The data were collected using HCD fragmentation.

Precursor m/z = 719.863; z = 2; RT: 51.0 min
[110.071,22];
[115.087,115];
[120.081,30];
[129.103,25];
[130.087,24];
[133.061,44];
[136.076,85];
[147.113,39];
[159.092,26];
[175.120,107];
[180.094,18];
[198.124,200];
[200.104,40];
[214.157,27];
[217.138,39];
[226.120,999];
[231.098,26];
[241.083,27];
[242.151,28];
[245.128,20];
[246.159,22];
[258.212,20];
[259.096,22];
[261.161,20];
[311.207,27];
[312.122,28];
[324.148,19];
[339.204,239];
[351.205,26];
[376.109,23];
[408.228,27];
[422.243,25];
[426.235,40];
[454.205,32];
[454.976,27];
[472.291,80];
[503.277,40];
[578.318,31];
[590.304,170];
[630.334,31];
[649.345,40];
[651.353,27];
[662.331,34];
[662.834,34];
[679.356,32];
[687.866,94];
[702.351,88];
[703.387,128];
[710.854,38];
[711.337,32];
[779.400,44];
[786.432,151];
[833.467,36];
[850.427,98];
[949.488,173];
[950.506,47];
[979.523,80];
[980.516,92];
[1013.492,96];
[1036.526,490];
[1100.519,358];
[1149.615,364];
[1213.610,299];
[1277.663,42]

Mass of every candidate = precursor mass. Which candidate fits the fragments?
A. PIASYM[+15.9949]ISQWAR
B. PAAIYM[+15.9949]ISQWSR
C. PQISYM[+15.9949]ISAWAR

It's C: PQISYM[+15.9949]ISAWAR. Matched ions (b and y): 2 for A, 1 for B and 12 for C.

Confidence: 0.99
Assignments: 136.076: imm(Y), 159.092: imm(W), 175.120: y1+, 198.124: a2+, 214.157: int QI-CO, 226.120: b2+, 242.151: int QI, 246.159: y2+, 311.207: a3+, 339.204: b3+, 408.228: b4-H2O+, 426.235: b4+, 503.277: y4+, 590.304: y5+, 662.331: y11-H2O++, 662.834: y11-NH3++, 687.866: prec-CH4SO++, 703.387: y6+, 710.854: prec-H2O++, 786.432: y7-CH4SO+, 850.427: y7+, 949.488: y8-CH4SO+, 1013.492: y8+, 1036.526: y9-CH4SO+, 1100.519: y9+, 1149.615: y10-CH4SO+, 1213.610: y10+, 1277.663: y11-CH4SO+